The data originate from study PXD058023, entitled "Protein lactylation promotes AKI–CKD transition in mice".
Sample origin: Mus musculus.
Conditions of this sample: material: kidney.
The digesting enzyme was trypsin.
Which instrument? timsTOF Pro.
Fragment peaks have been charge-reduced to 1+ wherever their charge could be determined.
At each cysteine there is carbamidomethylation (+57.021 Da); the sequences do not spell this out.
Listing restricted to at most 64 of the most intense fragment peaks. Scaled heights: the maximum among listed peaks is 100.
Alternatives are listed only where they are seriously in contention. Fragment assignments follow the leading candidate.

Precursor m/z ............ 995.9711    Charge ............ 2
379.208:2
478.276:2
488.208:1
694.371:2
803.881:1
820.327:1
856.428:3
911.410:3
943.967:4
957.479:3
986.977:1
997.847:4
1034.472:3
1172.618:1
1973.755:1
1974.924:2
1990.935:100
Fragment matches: [(379.21, "y3"), (478.28, "y4"), (856.43, "y7"), (957.48, "y8"), (820.33, "b7"), (1034.47, "b8"), (1990.94, "p")]
Sequence: GLTDCCLK[hydroxyisobutyryl]TYSQVGFR
Certainty: 0.40
Runners-up: none